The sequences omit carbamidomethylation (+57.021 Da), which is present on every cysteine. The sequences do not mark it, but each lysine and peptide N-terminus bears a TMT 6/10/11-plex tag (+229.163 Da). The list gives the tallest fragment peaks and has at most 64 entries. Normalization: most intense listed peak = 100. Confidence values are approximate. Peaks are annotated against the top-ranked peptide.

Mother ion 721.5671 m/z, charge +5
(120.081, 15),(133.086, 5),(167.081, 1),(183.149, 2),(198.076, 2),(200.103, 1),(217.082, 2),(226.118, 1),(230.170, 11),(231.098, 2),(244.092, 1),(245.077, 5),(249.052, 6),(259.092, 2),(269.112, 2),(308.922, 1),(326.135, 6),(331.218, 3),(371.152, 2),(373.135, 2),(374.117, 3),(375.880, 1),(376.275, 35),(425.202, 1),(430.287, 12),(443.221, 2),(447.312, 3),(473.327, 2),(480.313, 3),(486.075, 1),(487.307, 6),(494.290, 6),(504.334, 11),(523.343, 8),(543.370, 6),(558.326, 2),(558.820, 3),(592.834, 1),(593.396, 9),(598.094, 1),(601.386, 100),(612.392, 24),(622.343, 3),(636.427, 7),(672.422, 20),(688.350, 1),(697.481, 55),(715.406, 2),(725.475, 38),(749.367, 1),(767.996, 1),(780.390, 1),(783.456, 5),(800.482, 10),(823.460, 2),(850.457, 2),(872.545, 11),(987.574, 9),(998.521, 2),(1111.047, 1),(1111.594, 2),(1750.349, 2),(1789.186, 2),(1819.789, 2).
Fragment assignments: y1 = 376.275; y2 = 504.334; y3 = 601.386; y4 = 672.422; y5 = 800.482; b1 = 331.218; b2 = 430.287; b3 = 543.370; y2-NH3 = 487.307; y5-NH3 = 783.456; b4-H3PO4 = 612.392; b5-H3PO4 = 725.475; b6-H3PO4 = 872.545; b7-H3PO4 = 987.574; int(QA) = 200.103; int(DE-CO) = 217.082; int(PQ) = 226.118; int(EE-CO) = 231.098; int(DQ) = 244.092; int(DE) = 245.077; int(EE) = 259.092; int(EDQ) = 373.135; int(DEE) = 374.117; int(EDKM[Oxidation]) = 749.367; imm. F = 120.081; whole tag = 230.170
Rank 1: TVLS[Phospho]LFDEEEDKM[Oxidation]EDQNIIQAPQK
Conf.: 0.99
Modifications: phosphorylation on S4 and oxidation on M13
Calculated monoisotopic mass: 3602.8035 Da
Error: -1.2 ppm
Backbone bonds with an ion: 8 of 23
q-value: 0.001

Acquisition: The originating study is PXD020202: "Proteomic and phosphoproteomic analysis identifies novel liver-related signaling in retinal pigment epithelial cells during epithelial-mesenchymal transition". Source organism: Homo sapiens. Experimental condition: strain: hiPSC-derived retinal pigment epithelium (from IMR-90 fibroblast iPSCs); material: cells. The sample was digested using trypsin. The experiment used Q Exactive as its mass spectrometer. Note that fragments of known charge are reported as if singly charged.